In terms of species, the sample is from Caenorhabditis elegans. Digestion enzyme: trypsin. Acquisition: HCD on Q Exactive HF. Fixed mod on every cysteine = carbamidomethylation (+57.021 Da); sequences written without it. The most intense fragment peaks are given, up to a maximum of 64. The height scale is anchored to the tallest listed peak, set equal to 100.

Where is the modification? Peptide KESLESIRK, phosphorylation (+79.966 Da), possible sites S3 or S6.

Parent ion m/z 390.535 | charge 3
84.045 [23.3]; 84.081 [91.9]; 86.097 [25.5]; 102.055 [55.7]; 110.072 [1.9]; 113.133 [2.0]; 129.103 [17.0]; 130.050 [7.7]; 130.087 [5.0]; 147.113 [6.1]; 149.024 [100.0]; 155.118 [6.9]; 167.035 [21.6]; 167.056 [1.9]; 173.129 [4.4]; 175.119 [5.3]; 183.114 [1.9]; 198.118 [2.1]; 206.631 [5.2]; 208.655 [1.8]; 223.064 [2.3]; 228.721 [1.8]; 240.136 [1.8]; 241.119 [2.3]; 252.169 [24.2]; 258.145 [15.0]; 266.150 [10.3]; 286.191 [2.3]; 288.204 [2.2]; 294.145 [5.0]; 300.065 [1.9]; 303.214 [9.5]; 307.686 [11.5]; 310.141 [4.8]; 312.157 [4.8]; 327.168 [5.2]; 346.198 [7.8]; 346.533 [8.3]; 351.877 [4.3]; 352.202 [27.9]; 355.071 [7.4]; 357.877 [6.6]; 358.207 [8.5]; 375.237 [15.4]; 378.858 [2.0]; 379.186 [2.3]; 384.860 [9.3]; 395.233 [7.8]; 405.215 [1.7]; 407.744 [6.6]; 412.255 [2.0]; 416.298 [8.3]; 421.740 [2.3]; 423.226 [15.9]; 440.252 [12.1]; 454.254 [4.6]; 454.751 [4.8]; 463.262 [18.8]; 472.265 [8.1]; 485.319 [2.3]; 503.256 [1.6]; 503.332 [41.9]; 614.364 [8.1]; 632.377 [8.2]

The modification is placed on S3, which gives KES(ph)LESIRK. On the basis of y4²⁺ at 252.169, y4 at 503.332 and y5 at 632.377, the site that fits is S3, not S6.

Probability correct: 0.99
Annotated peaks: Imm-K-NH3 (84.08), Imm-E (102.06), y4 (503.33), Imm-L/I (86.10), y4²⁺ (252.17), Imm-E-H2O (84.05), b8-H3PO4²⁺ (463.26), y1-H2O (129.10), b2 (258.15), b4-H3PO4 (440.25), y5-H2O²⁺ (307.69), y2 (303.21), precursor-NH3³⁺ (384.86), precursor-H3PO4³⁺ iso1 (358.21), y3 (416.30), y5 (632.38), y8-H3PO4²⁺ (472.27), y5-H2O (614.36), precursor-H3PO4³⁺ (357.88), y7-H3PO4²⁺ (407.74), y1 (147.11), b3-H3PO4 (327.17), y1-NH3 (130.09), y4-H2O (485.32), y2-NH3 (286.19), b2-NH3 (241.12), y3²⁺ (208.66), b2-H2O (240.14)